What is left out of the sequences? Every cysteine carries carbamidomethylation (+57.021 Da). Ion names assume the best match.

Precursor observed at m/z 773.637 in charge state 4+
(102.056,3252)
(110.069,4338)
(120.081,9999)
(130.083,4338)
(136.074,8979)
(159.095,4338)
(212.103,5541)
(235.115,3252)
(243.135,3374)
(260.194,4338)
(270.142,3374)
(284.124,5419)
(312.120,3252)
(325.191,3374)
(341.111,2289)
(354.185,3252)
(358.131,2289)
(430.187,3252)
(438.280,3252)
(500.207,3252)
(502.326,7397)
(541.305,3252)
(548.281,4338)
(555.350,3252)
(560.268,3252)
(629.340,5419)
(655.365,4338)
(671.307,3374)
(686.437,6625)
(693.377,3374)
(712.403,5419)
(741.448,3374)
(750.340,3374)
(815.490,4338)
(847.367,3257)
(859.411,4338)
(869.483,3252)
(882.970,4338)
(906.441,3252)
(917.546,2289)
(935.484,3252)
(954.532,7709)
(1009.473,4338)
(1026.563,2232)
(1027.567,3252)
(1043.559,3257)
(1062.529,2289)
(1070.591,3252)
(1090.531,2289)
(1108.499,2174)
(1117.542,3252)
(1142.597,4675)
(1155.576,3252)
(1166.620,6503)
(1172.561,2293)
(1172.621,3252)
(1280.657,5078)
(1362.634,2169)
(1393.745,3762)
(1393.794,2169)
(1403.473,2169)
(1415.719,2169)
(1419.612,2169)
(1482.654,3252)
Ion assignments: 260.194: y2; 502.326: y4; 686.437: y6; 815.490: y7; 1043.559: y9; 1172.621: y10; 750.340: b7; 906.441: b9; 1482.654: b15; 847.367: b17++; 1026.563: y9-NH3; 1155.576: y10-NH3; 102.056: Imm-E; 120.081: Imm-F; 136.074: Imm-Y
Best hit: YGKDATNVGDEGGFAPNILENNEALELLK (fairly confident, 90%)
Elemental formula: C135H211N35O48
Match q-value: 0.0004
Measured neutral mass: 3090.519 Da
Order not shown by the fragments: Y1-N7, V8-G9, D10-A15, P16-N17, A24-L25, E26-L27, L28-K29

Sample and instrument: The sample was obtained from Cyprinus carpio. Conditions of this sample: material: skin mucus; treatment: non-exposed control; group: non-exposed control. The enzyme used for digestion was trypsin. What were the spectra measured on? TripleTOF 5600.